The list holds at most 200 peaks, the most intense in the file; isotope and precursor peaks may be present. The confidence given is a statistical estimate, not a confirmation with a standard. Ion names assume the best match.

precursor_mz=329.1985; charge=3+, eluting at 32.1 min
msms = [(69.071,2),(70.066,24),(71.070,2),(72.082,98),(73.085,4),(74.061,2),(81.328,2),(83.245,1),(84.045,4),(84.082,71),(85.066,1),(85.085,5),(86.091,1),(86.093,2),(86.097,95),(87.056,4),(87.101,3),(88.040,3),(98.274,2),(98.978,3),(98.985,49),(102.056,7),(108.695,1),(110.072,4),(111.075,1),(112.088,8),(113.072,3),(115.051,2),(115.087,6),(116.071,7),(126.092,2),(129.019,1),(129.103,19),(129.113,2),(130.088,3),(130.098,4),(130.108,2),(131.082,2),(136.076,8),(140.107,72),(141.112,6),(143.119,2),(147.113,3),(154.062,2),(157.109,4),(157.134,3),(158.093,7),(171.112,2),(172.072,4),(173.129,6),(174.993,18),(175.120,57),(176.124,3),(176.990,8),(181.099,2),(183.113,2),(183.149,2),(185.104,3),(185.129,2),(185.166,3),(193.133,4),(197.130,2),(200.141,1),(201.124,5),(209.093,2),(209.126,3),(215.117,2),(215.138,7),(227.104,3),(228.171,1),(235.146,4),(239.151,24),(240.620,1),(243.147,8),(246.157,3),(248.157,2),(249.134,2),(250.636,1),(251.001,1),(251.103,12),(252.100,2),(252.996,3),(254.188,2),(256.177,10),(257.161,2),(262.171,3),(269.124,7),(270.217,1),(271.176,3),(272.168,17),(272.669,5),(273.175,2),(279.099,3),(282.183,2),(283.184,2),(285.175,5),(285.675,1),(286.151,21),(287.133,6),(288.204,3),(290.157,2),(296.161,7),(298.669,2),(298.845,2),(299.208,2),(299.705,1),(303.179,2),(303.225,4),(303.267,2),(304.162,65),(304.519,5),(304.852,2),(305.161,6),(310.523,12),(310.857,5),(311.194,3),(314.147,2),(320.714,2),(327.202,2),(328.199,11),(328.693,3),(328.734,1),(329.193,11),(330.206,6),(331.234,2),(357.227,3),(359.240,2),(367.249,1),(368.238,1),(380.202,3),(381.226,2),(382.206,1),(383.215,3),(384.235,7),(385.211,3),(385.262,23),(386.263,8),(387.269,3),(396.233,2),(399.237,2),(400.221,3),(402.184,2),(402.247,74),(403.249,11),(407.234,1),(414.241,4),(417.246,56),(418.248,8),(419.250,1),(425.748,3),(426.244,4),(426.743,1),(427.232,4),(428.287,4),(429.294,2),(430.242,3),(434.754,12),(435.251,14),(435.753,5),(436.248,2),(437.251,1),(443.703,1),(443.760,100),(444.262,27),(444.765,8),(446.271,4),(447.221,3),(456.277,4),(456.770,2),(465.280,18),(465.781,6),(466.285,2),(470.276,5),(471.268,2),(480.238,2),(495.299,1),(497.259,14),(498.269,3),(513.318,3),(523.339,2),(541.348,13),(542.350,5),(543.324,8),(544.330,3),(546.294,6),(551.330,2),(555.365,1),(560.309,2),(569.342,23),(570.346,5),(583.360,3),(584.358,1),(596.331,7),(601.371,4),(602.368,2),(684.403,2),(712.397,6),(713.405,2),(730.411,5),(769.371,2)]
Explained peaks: 443.760 -> y6²⁺, 72.082 -> immonium V, 86.097 -> immonium L/I, 304.162 -> y2, 175.120 -> y1, 417.246 -> y3, 444.262 -> y6²⁺ 13C, 239.151 -> b2-NH3, 569.342 -> b4, 286.151 -> y2-H2O, 435.251 -> y6-NH3²⁺, 541.348 -> a4, 434.754 -> y6-H2O²⁺, 256.177 -> b2, 418.248 -> y3 13C, 112.088 -> immonium R-NH3, 444.765 -> y6²⁺ 13C2, 102.056 -> immonium E, 158.093 -> y1-NH3, 712.397 -> y5-H2O, 287.133 -> y2-NH3, 285.175 -> b4²⁺, 435.753 -> y6-NH3²⁺ 13C, 570.346 -> b4 13C, 730.411 -> y5, 470.276 -> internal REK[Propionyl], 542.350 -> a4 13C, 73.085 -> immonium V 13C, 84.045 -> immonium E-H2O, 157.109 -> y1-H2O, 601.371 -> y4, 87.101 -> immonium L/I 13C, 176.124 -> y1 13C, 400.221 -> y3-NH3, 357.227 -> a3, 583.360 -> y4-H2O, 209.126 -> y3²⁺, 713.405 -> y5-H2O 13C, 399.237 -> y3-H2O, 129.113 -> immonium R, 551.330 -> b4-H2O, 419.250 -> y3 13C2, 285.675 -> b4²⁺ 13C, 584.358 -> y4-H2O 13C
Likeliest peptide: VREK[Propionyl]IER [high, 90%]
Mods: propionylation on K4; Theoretical neutral mass: 984.5716 Da; Error: +2.1 ppm; Explained intensity: 46%; Bonds covered: 6 of 6; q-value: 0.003; Source protein: UBX domain-containing protein 1 (UBXN1, Q04323); Species: Homo sapiens; Residues the ladder does not order: none

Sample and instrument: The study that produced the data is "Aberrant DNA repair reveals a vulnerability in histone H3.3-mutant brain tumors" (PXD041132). The sample was sourced from Homo sapiens. Experimental condition: strain: U2OS; material: cells (histone gel bands from total extract). Proteolytic enzyme: trypsin. MS2 spectra: HCD, acquired on Q Exactive HF.